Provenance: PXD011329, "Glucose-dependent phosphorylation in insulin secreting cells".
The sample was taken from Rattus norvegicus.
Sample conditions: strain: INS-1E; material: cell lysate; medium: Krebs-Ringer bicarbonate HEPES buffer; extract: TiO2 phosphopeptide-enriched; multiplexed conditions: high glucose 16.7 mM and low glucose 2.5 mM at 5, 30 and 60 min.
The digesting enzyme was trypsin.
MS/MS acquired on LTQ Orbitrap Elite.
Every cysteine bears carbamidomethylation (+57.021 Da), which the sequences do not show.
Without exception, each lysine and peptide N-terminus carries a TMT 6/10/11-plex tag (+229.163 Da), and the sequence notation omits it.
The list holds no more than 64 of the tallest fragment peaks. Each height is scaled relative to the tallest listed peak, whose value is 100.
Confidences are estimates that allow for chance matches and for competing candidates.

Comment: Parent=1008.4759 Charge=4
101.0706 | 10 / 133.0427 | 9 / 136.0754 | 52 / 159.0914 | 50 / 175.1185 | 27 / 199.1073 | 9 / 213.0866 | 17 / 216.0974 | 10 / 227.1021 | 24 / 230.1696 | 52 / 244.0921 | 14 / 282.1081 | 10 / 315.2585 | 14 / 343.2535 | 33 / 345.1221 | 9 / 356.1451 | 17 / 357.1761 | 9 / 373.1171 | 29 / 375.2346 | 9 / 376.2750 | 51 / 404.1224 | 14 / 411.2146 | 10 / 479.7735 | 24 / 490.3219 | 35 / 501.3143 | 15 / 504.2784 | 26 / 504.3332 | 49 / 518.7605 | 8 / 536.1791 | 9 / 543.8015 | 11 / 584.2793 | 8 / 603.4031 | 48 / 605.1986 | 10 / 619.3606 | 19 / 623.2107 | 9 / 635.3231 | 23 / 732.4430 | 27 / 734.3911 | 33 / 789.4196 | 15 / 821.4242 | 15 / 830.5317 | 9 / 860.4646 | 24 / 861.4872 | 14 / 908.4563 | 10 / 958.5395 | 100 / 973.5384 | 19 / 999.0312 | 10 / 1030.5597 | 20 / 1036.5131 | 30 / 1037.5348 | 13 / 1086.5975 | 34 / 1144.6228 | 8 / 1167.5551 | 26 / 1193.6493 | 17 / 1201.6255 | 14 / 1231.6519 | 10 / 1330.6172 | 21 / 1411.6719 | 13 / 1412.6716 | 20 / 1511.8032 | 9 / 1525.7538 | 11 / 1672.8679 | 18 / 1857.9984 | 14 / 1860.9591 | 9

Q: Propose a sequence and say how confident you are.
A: EEFVSSQMYSTNYDQILPDCYSWPEEVQK [99%]

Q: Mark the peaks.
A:
  101.07 imm(Q)
  133.04 imm(C(cam))
  136.08 imm(Y)
  159.09 imm(W)
  199.11 internal-PE-CO
  213.09 internal-PD
  216.10 internal-SQ
  227.10 internal-PE
  230.17 whole tag
  244.09 internal-DQ
  356.15 internal-PEE
  357.18 internal-DQI
  373.12 internal-PDC
  376.28 y1
  479.77 y6++
  504.33 y2
  536.18 internal-PDCY
  603.40 y3
  623.21 internal-PDCYS
  635.32 b3
  732.44 y4
  734.39 b4
  821.42 b5
  861.49 y5
  908.46 b6
  958.54 y6
  1036.51 b7
  1144.62 y7
  1167.56 b8
  1231.65 y8
  1330.62 b9

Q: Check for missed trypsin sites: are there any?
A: There are none.